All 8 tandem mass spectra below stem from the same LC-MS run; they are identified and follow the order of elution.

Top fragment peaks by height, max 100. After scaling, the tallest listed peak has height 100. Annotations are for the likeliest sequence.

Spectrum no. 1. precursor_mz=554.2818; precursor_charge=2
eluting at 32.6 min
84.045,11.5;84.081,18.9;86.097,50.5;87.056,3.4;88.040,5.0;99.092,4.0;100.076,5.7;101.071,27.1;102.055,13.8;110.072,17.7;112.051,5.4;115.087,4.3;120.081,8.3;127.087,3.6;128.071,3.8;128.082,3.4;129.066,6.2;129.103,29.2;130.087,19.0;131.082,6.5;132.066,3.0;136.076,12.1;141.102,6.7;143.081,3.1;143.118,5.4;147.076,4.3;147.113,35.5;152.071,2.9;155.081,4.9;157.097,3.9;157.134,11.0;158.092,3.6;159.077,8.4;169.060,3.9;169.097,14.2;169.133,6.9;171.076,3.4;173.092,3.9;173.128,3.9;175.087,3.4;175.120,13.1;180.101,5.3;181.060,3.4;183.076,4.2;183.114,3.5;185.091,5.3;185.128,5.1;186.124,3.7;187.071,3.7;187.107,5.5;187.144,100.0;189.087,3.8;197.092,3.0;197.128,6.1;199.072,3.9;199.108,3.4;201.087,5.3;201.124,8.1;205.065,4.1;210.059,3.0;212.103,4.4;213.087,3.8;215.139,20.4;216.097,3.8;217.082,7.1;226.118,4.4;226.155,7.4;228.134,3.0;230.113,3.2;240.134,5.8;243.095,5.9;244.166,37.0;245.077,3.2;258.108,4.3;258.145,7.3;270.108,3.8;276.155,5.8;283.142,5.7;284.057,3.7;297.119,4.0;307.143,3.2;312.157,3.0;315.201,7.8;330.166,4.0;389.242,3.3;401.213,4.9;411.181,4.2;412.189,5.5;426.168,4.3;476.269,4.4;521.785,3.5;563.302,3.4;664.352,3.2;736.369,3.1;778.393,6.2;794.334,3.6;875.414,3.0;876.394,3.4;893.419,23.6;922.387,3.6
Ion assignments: 147.113 y1 +K | 276.155 y2 +E | 389.242 y3 +I | 476.269 y4 +S | 563.302 y5 +S | 664.352 y6 +T | 778.393 y7 +N | 893.419 y8 +D | 215.139 b2 +TL | 330.166 b3 +D | 129.103 y1-H2O | 130.087 y1-NH3 | 258.145 y2-H2O | 875.414 y8-H2O | 876.394 y8-NH3 | 197.128 b2-H2O | 312.157 b3-H2O | 187.144 a2 | 84.045 imm. E-H2O | 84.081 imm. K-NH3 | 86.097 imm. L/I | 87.056 imm. N | 88.040 imm. D | 102.055 imm. E
Interpretation: TLDNTSSIEK [0.99]
Calculated mass: 1106.5455 Da
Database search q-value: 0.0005
From protein: Acyl-CoA dehydrogenase family member 9, mitochondrial (acdh-13, H2KYN3)

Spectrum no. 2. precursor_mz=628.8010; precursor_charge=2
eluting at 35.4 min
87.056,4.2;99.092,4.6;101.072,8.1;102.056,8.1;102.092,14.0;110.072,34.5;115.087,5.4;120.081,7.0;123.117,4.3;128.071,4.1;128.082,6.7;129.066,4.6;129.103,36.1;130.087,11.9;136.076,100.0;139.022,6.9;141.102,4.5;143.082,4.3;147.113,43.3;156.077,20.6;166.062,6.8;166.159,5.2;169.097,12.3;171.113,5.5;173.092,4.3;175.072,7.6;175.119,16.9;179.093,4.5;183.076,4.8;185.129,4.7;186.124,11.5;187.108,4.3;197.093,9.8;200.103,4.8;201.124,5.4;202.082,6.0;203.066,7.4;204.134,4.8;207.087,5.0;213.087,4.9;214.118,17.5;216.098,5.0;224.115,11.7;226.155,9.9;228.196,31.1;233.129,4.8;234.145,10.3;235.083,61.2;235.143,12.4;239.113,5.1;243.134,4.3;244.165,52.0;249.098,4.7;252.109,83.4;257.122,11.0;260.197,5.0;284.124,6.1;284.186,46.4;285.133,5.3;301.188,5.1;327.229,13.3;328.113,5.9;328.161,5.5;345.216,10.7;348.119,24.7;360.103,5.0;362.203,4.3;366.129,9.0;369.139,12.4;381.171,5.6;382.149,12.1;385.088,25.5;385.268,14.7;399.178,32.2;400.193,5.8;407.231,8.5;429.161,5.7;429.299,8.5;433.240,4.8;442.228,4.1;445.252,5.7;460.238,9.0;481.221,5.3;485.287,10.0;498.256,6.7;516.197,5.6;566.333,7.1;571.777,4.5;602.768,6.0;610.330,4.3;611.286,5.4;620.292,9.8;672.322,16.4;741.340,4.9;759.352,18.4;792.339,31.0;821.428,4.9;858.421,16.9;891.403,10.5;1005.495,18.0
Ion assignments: 147.113 y1 +K | 244.165 y2 +P | 345.216 y3 +T | 460.238 y4 +D | 672.322 y6 +PD | 759.352 y7 +S | 858.421 y8 +V | 1005.495 y9 +F | 571.777 y10²⁺ +H | 252.109 b2 +NH | 399.178 b3 +F | 129.103 y1-H2O | 130.087 y1-NH3 | 226.155 y2-H2O | 442.228 y4-H2O | 741.340 y7-H2O | 235.083 b2-NH3 | 381.171 b3-H2O | 382.149 b3-NH3 | 481.221 b4-NH3 | 87.056 a1 | 224.115 a2 | 620.292 precursor-NH3²⁺ | 328.113 PDD internal | 429.161 PDDT internal | 110.072 imm. H | 120.081 imm. F
Interpretation: NHFVSPDDTPK [0.99]
Calculated mass: 1255.5833 Da
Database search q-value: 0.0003
From protein: Calponin-homology (CH) domain-containing protein (cpt-2, G5ECS9)

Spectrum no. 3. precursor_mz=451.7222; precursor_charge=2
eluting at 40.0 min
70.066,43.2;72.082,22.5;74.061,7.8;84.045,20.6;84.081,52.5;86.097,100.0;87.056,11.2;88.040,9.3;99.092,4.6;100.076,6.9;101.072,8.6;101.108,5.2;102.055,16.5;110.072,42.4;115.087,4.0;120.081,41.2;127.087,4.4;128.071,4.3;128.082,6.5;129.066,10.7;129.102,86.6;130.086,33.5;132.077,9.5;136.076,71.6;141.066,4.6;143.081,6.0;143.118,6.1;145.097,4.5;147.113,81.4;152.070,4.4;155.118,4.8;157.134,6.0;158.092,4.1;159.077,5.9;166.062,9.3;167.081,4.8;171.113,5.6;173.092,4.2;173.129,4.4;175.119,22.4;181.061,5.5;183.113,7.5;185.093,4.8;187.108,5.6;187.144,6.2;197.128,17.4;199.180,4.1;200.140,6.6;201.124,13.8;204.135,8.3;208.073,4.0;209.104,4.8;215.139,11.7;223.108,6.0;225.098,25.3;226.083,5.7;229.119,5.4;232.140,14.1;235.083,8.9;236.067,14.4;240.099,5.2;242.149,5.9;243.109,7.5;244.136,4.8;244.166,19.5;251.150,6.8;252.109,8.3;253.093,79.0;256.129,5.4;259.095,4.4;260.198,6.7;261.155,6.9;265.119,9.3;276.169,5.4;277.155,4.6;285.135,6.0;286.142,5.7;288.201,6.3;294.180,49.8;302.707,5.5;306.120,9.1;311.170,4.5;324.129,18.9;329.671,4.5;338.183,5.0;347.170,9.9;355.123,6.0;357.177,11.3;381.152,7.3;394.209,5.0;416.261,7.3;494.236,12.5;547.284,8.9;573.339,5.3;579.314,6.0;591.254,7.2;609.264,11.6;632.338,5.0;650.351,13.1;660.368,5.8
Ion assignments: 147.113 y1 +K | 294.180 y2 +F | 579.314 y5 +GLD | 650.351 y6 +A | 394.209 y7²⁺ +H | 253.093 b2 +DH | 324.129 b3 +A | 381.152 b4 +G | 494.236 b5 +L | 609.264 b6 +D | 129.102 y1-H2O | 130.086 y1-NH3 | 276.169 y2-H2O | 277.155 y2-NH3 | 632.338 y6-H2O | 235.083 b2-H2O | 306.120 b3-H2O | 591.254 b6-H2O | 88.040 a1 | 225.098 a2 | 101.072 AG-CO internal | 129.066 AG internal | 143.118 GL-CO internal | 171.113 GL internal | 201.124 LD-CO internal | 209.104 HA internal | 229.119 LD internal | 242.149 AGL internal | 286.142 GLD internal | 357.177 AGLD internal | 84.081 imm. K-NH3 | 86.097 imm. L/I | 101.108 imm. K | 110.072 imm. H | 120.081 imm. F
Interpretation: DHAGLDFK [0.99]
Calculated mass: 901.4294 Da
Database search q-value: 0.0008
From protein: Putative phospholipase B-like 3 (Y54F10AM.8, Q9BL07)

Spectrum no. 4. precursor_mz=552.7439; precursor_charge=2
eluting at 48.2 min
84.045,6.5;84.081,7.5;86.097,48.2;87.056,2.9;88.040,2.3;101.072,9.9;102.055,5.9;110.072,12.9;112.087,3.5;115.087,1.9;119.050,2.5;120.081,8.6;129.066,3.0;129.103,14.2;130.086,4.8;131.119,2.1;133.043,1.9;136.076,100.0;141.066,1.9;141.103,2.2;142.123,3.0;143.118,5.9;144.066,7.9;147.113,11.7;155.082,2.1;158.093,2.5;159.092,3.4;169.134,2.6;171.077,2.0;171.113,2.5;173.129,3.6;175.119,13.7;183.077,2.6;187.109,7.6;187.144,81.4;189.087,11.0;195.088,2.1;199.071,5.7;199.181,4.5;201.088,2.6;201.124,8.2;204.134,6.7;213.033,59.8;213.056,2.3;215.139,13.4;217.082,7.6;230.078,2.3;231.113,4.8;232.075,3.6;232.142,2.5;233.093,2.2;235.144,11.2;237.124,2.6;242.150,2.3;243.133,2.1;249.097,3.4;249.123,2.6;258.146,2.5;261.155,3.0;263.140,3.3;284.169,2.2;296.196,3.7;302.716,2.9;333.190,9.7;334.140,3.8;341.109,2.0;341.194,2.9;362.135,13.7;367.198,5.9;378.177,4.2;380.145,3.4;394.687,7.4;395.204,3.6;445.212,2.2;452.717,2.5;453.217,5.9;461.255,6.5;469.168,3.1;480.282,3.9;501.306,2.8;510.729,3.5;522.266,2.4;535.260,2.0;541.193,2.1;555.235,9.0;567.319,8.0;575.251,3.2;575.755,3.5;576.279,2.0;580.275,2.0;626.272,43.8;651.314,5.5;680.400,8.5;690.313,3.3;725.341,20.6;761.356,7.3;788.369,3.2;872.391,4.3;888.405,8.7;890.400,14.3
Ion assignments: 175.119 y1 +R | 232.142 y2 +G | 395.204 y3 +Y | 555.235 y4 +C[Carbamidomethyl] | 626.272 y5 +A | 725.341 y6 +V | 888.405 y7 +Y | 217.082 b2 +DT | 380.145 b3 +Y | 158.093 y1-NH3 | 378.177 y3-NH3 | 199.071 b2-H2O | 362.135 b3-H2O | 88.040 a1 | 189.087 a2 | 112.087 imm. R-NH3 | 133.043 imm. C(cam) | 136.076 imm. Y
Interpretation: DTYVAC[Carbamidomethyl]YGR [0.99]
Calculated mass: 1103.4706 Da
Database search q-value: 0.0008
From protein: Sigma non-opioid intracellular receptor 1 (CELE_W08F4.3, O02109)

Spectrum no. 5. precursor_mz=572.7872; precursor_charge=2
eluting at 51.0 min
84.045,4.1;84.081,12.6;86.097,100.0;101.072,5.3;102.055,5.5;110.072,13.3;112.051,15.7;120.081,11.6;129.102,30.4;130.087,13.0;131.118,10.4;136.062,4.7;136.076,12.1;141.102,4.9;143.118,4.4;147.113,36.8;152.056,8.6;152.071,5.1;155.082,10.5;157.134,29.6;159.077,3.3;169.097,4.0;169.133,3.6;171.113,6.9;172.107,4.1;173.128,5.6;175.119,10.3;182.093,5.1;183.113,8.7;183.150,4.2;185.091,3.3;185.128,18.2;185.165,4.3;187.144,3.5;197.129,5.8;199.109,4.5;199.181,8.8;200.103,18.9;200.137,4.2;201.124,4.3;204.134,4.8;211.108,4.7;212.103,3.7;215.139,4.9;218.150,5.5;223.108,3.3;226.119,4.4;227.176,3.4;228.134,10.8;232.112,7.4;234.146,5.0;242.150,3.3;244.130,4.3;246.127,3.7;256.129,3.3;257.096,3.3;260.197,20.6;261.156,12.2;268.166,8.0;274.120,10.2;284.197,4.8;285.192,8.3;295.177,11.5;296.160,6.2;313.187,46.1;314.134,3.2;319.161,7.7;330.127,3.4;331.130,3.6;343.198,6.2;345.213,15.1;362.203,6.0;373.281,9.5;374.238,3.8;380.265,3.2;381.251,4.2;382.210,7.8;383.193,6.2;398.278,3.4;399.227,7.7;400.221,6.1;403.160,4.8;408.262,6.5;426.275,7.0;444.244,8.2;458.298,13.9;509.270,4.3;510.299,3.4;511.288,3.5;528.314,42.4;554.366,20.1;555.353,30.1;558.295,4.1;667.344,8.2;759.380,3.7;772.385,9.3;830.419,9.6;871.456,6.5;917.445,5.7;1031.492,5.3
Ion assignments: 147.113 y1 +K | 234.146 y2 +S | 362.203 y4 +GA | 509.270 y5 +F | 667.344 y7 +GT | 830.419 y8 +Y | 917.445 y9 +S | 1031.492 y10 +N | 228.134 b2 +IN | 129.102 y1-H2O | 130.087 y1-NH3 | 211.108 b2-NH3 | 200.137 a2 | 84.081 imm. K-NH3 | 86.097 imm. L/I | 120.081 imm. F | 136.076 imm. Y
Interpretation: INSYGTFGASK [0.99]
Calculated mass: 1143.5560 Da
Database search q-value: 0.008
From protein: Piezo-type mechanosensitive ion channel component 1 (pezo-1, A0A061ACU2)

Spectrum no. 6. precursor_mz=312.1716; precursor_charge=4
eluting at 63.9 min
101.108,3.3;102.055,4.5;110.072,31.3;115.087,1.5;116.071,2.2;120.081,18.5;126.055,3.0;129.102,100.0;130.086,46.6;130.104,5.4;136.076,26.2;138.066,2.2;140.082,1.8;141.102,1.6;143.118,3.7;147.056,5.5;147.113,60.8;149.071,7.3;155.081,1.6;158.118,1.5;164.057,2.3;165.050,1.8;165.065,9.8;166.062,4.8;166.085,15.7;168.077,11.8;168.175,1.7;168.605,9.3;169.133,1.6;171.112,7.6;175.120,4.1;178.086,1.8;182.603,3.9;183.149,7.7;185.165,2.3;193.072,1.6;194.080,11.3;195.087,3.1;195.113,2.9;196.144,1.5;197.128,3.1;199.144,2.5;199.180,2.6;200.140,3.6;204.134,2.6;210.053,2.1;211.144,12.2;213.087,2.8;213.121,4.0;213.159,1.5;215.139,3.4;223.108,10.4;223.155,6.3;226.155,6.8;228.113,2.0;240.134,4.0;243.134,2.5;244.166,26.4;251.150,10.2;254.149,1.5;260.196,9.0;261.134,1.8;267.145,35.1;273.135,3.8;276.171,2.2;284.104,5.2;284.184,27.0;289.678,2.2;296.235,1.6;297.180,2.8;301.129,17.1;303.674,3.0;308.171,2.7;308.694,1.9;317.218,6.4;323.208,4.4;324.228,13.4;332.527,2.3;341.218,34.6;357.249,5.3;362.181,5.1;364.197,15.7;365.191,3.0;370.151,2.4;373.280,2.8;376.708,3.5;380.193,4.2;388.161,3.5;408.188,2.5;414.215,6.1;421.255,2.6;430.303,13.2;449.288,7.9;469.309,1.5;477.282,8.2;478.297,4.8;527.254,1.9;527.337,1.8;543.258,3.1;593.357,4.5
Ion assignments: 147.113 y1 +K | 244.166 y2 +P | 341.218 y3 +P | 171.112 y3²⁺ | 469.309 y4 +K | 308.694 y5²⁺ +F | 332.527 y8³⁺ +HLE | 388.161 b3 +SYH | 129.102 y1-H2O | 130.086 y1-NH3 | 226.155 y2-H2O | 323.208 y3-H2O | 370.151 b3-H2O | 223.108 a2 | 362.181 HLE-H2O internal | 380.193 HLE internal | 414.215 YHL internal | 543.258 YHLE internal | 101.108 imm. K | 102.055 imm. E | 110.072 imm. H | 120.081 imm. F | 136.076 imm. Y | 130.104 y1-H2O isotope
Interpretation: SYHLEFKPPK [0.99]
Calculated mass: 1244.6554 Da
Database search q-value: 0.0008
From protein: Adenylate kinase (let-754, P34346)

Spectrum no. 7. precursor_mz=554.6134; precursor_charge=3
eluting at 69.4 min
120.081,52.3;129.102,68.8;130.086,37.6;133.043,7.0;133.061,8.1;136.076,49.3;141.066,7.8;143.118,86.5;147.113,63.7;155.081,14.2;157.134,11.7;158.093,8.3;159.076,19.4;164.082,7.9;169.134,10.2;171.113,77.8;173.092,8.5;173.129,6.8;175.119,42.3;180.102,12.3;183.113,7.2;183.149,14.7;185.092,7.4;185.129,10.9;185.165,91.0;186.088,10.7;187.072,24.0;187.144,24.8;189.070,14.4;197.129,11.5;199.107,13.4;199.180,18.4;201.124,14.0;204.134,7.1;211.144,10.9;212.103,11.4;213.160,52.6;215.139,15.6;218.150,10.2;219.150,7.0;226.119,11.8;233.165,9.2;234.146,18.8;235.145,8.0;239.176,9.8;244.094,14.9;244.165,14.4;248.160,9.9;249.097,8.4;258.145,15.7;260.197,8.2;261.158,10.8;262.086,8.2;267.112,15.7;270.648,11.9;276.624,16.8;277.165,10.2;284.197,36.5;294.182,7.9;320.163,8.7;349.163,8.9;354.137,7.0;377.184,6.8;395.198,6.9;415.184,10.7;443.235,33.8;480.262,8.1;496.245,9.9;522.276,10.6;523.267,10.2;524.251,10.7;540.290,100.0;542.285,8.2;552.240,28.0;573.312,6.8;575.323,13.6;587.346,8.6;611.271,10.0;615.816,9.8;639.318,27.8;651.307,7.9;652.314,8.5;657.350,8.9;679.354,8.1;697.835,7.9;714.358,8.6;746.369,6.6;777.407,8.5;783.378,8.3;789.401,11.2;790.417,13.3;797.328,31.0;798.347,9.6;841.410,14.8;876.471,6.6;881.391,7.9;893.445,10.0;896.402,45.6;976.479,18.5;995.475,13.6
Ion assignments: 147.113 y1 +K | 248.160 y2 +T | 395.198 y3 +M[Oxidation] | 639.318 y5 +PF | 320.163 y5²⁺ | 841.410 y7 +TT | 697.835 y12²⁺ | 171.113 b2 +AV | 129.102 y1-H2O | 130.086 y1-NH3 | 377.184 y3-H2O | 524.251 y4-H2O | 575.323 y5-CH4SO | 143.118 a2 | 415.184 PTSE internal | 552.240 PTSEH internal | 651.307 PTSEHV internal | 120.081 imm. F
Interpretation: AVPTSEHVTTPFM[Oxidation]TK [0.99]
Calculated mass: 1660.8131 Da
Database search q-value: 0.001
From protein: Probable DNA-directed RNA polymerases I, II, and III subunit RPABC2 (rpb-6, Q17684)
Looks chimeric with: IVVGEDFDSK (2+, m/z 554.78): 213.160 b2 | 234.146 y2 | 611.271 y5 | 797.328 y7 | 896.402 y8 | 995.475 y9

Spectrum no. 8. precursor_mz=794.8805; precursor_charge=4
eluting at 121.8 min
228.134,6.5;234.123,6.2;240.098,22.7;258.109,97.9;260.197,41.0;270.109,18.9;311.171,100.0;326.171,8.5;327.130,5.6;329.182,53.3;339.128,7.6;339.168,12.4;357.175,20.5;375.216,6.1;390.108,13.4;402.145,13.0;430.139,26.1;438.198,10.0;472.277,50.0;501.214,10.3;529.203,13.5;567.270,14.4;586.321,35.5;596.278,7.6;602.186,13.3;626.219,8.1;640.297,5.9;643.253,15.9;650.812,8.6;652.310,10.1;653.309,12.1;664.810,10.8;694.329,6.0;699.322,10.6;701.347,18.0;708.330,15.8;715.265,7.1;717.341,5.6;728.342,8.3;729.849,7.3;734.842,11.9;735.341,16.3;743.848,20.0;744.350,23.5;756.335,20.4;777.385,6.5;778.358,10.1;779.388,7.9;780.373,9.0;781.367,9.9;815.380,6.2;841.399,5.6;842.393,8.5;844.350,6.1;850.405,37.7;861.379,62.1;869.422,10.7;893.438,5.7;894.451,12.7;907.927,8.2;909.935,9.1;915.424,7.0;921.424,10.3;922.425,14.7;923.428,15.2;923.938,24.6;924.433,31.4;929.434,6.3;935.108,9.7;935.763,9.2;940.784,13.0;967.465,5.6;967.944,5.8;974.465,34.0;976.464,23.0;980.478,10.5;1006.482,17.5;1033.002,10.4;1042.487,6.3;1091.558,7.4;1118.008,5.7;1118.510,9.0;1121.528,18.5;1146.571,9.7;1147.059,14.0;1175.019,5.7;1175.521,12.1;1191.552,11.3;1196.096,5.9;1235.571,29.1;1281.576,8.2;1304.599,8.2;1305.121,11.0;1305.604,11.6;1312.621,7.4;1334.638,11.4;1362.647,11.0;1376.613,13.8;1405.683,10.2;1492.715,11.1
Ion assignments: 260.197 y2 +IK | 472.277 y4 +PD | 586.321 y5 +N | 701.347 y6 +D | 861.379 y7 +C[Carbamidomethyl] | 974.465 y8 +I | 1121.528 y9 +F | 1235.571 y10 +N | 1334.638 y11 +V | 1405.683 y12 +A | 1492.715 y13 +S | 815.380 y14²⁺ +H | 907.927 y16²⁺ +GQ | 976.464 y17²⁺ +H | 1033.002 y18²⁺ +I | 1146.571 y20²⁺ +NI | 1196.096 y21²⁺ +V | 940.784 y25³⁺ | 258.109 b3 +EAG | 357.175 b4 +V | 1362.647 b13 | 844.350 y7-NH3 | 694.329 y12-H2O²⁺ | 967.465 y17-H2O²⁺ | 967.944 y17-NH3²⁺ | 240.098 b3-H2O | 339.168 b4-H2O | 329.182 a4 | 228.134 AGV internal | 270.109 PDG internal | 326.171 PDI internal | 327.130 DNP internal | 390.108 C[Carbamidomethyl]DN internal | 430.139 PDGC[Carbamidomethyl] internal | 643.253 PDGC[Carbamidomethyl]VN internal
Interpretation: EAGVPDGC[Carbamidomethyl]VNIIHGQHSAVNFIC[Carbamidomethyl]DNPDIK [0.99]
Calculated mass: 3175.4815 Da
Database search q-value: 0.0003
From protein: Probable methylmalonate-semialdehyde/malonate-semialdehyde dehydrogenase [acylating], mitochondrial (alh-8, P52713)

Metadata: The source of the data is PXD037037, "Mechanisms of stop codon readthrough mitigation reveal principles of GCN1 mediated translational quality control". The study covers Caenorhabditis elegans and Homo sapiens. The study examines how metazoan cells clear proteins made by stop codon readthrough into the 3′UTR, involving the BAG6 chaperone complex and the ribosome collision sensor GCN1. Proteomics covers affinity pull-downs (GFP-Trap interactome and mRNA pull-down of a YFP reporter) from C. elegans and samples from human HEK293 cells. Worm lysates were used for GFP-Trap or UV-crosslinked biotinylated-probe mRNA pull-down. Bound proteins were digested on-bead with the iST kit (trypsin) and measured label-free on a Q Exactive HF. Digestion: trypsin. For these measurements the instrument was Q Exactive HF and fragmentation was done by HCD.